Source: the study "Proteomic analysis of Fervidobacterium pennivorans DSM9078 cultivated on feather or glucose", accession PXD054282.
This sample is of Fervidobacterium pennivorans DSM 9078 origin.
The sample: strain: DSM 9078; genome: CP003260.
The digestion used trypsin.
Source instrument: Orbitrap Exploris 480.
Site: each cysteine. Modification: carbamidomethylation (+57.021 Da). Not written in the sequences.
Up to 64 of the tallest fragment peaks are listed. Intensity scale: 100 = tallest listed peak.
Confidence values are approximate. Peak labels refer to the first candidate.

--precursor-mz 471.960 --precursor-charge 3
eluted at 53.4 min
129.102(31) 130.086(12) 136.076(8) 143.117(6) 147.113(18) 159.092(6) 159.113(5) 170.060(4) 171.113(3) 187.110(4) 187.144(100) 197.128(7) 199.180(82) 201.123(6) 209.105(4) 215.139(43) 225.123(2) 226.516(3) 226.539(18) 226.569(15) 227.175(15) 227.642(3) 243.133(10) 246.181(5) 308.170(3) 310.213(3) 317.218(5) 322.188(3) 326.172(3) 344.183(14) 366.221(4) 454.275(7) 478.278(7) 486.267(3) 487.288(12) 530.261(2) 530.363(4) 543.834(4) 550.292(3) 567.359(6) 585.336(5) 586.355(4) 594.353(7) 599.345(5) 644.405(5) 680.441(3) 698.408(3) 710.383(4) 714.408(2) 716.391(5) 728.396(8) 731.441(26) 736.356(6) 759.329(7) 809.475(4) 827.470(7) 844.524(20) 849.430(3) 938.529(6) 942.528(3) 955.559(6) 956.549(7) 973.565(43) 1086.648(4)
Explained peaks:
mz,ion
147.113,y1 +K
246.181,y2 +V
530.363,y5 +GKV
644.405,y6 +N
731.441,y7 +S
366.221,y7(2+)
844.524,y8 +L
973.565,y9 +E
487.288,y9(2+)
1086.648,y10 +I
543.834,y10(2+)
594.353,y11(2+) +T
227.175,b2 +LI
129.102,y1-H2O
130.086,y1-NH3
714.408,y7-NH3
955.559,y9-H2O
956.549,y9-NH3
478.278,y9-H2O(2+)
310.213,b3-H2O
199.180,a2
187.144,internal-IT-CO
197.128,internal-IT-H2O
201.123,internal-LS
215.139,internal-IT
225.123,internal-IE-H2O
243.133,internal-IE
326.172,internal-TIE-H2O
344.183,internal-TIE
Ranking:
1. LITIELSNGKVVK: 0.99
Theoretical neutral mass: 1412.8603 Da | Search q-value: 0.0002 | From protein: Hydrogenase, Fe-only (Ferpe_0862, H9UBT3) | Position in protein: 443-455 | Organism: Fervidobacterium pennivorans | Neutral mass: 1412.858 Da
Looks chimeric with: KYSVEEIIHAVK [z=3] - y3 317.218, y4 454.275, y5 567.359, y6 680.441, b7 849.430, y8 938.529